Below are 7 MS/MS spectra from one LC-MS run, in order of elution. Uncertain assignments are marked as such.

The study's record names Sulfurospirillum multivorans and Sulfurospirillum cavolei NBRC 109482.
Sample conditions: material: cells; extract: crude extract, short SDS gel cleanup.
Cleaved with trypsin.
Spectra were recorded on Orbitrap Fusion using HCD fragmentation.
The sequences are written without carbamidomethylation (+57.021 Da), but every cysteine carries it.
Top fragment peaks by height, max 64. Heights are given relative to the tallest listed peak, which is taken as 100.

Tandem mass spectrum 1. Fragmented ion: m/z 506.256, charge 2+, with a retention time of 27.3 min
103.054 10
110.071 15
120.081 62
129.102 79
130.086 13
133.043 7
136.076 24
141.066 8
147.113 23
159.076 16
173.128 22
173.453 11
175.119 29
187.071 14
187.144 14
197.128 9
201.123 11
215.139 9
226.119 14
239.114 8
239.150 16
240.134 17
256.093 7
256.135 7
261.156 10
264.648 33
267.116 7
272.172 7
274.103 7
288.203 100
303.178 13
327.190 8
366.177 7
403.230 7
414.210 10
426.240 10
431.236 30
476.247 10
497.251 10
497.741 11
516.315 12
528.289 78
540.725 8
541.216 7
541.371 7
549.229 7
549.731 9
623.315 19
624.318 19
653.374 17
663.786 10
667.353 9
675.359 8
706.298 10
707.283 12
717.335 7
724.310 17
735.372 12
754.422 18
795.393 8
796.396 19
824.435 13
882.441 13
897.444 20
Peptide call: CPTHIDIR
Confidence in the match: very high, 99%
Other possibilities: none
Protein: FixG-like membrane-integral 4Fe4S cluster protein (SMUL_0139, A0AA86AIP3)
Residues: 256-263
Taxon: Sulfurospirillum multivorans
Fragment assignments: y1 (175.119); y2 (288.203); y3 (403.230); y4 (516.315); y5 (653.374); y5²⁺ (327.190); y6 (754.422); y7²⁺ (426.240); b6 (724.310); b6-H2O (706.298); a1 (133.043); p-H2O²⁺ (497.251); p-NH3²⁺ (497.741); int. HID (366.177); imm H (110.071)

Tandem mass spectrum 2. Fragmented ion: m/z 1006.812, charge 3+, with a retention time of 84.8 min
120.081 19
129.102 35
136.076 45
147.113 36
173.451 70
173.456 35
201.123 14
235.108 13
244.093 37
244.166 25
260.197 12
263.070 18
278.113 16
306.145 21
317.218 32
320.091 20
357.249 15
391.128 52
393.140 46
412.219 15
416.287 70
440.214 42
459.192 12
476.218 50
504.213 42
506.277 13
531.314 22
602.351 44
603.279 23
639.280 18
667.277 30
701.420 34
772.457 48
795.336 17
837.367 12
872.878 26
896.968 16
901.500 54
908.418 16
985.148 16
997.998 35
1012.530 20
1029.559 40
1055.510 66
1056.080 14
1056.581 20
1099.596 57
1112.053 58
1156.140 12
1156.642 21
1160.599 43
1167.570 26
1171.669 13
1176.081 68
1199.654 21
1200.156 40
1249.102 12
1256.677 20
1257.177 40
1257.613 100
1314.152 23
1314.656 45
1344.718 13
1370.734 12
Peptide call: AGDM[Oxidation]LYQIDSDRYEALMQEAVADVGIK isolated at M+1
Confidence in the match: very high, 99%
Other possibilities: none
Protein: RND efflux system, membrane fusion protein CmeA (SMUL_1359, A0AA86AKT9)
Residues: 95-121
Taxon: Sulfurospirillum multivorans
Fragment assignments: y1 (147.113); y2 (260.197); y3 (317.218); y4 (416.287); y5 (531.314); y6 (602.351); y7 (701.420); y8 (772.457); y9 (901.500); y10 (1029.559); y11 (1160.599); y13 (1344.718); y16²⁺ (896.968); y18²⁺ (997.998); y19²⁺ (1055.510); y20²⁺ (1112.053); y21²⁺ (1176.081); y22²⁺ (1257.613); y23²⁺ (1314.152); b3 (244.093); b4 (391.128); b5 (504.213); b6 (667.277); b7 (795.336); b8 (908.418); b14²⁺ (837.367); b15²⁺ (872.878); y1-H2O (129.102); y10-NH3 (1012.530); y10-H2O²⁺ (506.277); y21-NH3²⁺ (1167.570); y22-NH3²⁺ (1249.102); b5-CH4SO (440.214); b6-CH4SO (603.279); a5 (476.218); a6 (639.280); p-CH4SO³⁺ (985.148); int. DM[Oxidation] (263.070); int. GDM[Oxidation] (320.091); imm Y (136.076); y23²⁺+i (1314.656)

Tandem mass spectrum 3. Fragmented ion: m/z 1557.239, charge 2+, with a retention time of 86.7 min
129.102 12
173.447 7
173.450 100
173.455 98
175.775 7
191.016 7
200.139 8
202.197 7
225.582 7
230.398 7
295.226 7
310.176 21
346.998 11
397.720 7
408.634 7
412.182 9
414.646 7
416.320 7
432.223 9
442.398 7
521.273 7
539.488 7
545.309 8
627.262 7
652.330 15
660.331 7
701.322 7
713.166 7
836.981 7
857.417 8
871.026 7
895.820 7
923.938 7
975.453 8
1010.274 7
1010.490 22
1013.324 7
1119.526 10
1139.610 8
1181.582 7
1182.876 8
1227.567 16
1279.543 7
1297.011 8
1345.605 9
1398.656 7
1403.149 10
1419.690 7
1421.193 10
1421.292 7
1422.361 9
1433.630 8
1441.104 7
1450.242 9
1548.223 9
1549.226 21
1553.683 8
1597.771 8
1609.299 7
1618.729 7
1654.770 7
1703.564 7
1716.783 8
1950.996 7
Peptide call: FGINLDNTIFDQFELGYDRSDNIDYK isolated at M+1
Confidence in the match: high, 90%
Other possibilities: none
Protein: Outer membrane peptidoglycan-binding protein (SMUL_2633, A0AA86ANZ5)
Residues: 51-76
Taxon: Sulfurospirillum multivorans
Fragment assignments: y2 (310.176); y5 (652.330); y8 (1010.490); y11 (1345.605); y18²⁺ (1119.526); b4 (432.223); b5 (545.309); b6 (660.331); b14 (1654.770); y1-H2O (129.102); y14-H2O (1716.783); b8-H2O (857.417); p-NH3²⁺ (1548.223)

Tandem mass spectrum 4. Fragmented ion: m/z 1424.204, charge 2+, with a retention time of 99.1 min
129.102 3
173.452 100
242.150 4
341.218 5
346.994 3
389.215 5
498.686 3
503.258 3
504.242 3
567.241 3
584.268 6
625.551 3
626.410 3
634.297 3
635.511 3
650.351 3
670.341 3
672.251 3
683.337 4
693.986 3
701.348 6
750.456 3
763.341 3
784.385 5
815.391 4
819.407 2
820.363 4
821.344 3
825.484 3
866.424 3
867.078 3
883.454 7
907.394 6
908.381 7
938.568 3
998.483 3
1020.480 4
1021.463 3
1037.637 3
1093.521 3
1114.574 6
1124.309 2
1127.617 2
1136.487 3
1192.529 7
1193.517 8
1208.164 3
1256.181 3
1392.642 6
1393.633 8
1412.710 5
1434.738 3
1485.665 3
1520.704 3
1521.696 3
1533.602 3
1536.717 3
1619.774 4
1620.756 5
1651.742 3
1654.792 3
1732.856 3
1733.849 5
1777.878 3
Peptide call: SLVDTNATVNVIVQ[Deamidated]SIGDISGEMNGNAK
Confidence in the match: low, 45%
Other possibilities: SLVDTNATVNVIVQSIGDISGEMN[Deamidated]GNAK - very low, 10%; SLVDTNATVNVIVQSIGDISGEMNGNAK isolated at M+1 - very low, 10%; SLVDTNATVN[Deamidated]VIVQSIGDISGEMNGNAK - very low, 10%
Fragment assignments (first sequence): y4 (389.215); y5 (503.258); y6 (634.297); y7 (763.341); y8 (820.363); y9 (907.394); y10 (1020.480); y12 (1192.529); y14 (1392.642); y15 (1521.696); y16 (1620.756); y17 (1733.849); b7 (701.348); b11 (1114.574); y1-H2O (129.102); b7-H2O (683.337); b8-H2O (784.385); b9-H2O (883.454); b10-NH3 (998.483)

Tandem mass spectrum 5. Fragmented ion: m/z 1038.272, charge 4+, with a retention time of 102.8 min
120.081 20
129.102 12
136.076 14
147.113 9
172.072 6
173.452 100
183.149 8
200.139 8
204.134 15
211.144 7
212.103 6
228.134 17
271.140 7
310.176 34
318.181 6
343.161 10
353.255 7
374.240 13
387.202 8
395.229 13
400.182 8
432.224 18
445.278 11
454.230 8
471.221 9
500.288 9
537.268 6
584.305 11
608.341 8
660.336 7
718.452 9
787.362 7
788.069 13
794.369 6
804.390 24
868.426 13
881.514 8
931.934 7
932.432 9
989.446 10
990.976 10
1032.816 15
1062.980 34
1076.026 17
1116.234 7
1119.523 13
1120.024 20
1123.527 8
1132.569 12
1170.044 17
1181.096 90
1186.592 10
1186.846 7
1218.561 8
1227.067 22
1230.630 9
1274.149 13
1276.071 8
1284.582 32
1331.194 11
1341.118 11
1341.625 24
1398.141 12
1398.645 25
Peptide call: AVNDALGYPNLETMISVPLGIGEFYEACKDYPILFTK isolated at M+1
Confidence in the match: high, 85%
Other possibilities: none
Protein: SapC-like S-layer protein (SMUL_2210, A0AA86DYN3)
Residues: 15-51
Taxon: Sulfurospirillum multivorans
Fragment assignments: y1 (147.113); y3 (395.229); y6 (718.452); y7 (881.514); y16²⁺ (990.976); y18²⁺ (1076.026); y19²⁺ (1132.569); y20²⁺ (1181.096); y21²⁺ (1230.630); y22²⁺ (1274.149); b4 (400.182); b5 (471.221); b6 (584.305); b8 (804.390); y1-H2O (129.102); b8-NH3 (787.362); b13-NH3 (1341.625); int. GIG (228.134); int. PNLE (454.230); imm F (120.081); imm Y (136.076)

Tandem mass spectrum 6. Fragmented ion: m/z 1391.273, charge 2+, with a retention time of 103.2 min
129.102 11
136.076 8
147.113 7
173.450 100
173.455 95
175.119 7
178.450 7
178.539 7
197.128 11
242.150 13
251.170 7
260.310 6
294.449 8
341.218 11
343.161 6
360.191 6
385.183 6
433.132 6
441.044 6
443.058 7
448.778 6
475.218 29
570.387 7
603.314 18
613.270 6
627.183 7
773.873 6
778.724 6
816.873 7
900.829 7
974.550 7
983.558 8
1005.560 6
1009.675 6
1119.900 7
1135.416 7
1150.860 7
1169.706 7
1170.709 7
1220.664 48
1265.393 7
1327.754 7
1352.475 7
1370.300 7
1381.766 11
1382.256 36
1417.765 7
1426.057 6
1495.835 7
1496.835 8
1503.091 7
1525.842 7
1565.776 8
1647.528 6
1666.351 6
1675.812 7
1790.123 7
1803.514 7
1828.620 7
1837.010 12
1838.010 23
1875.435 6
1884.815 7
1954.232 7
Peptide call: QLVPVYDKPMIYYPLSVLMLAGIR isolated at M+2
Confidence in the match: low, 55%
Other possibilities: none
Fragment assignments: y1 (175.119); y11 (1169.706); y13 (1495.835); y16 (1837.010); b2 (242.150); b3 (341.218); y17-NH3²⁺ (974.550); imm Y (136.076); y11+i (1170.709); y13+i (1496.835); y16+i (1838.010)

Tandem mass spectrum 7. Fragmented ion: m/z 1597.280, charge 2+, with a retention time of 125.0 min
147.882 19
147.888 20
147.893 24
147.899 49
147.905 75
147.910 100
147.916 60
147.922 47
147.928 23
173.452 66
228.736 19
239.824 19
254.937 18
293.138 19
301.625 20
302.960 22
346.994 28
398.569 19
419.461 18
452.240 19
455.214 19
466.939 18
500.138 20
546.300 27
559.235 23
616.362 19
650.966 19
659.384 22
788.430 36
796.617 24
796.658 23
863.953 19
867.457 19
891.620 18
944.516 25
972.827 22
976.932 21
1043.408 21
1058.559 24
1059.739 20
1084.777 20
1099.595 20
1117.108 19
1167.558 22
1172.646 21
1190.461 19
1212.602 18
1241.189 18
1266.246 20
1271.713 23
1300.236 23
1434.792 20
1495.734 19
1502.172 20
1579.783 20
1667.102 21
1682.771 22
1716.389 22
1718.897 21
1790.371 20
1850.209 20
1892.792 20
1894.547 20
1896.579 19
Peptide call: DIDNTPIDEMESIAYDVVLNGVELGGGSIR isolated at M+2
Confidence in the match: low, 60%
Other possibilities: none
Fragment assignments: y6 (546.300); y7 (659.384); y8 (788.430); y10 (944.516); y11 (1058.559); y17 (1718.897); b5 (559.235)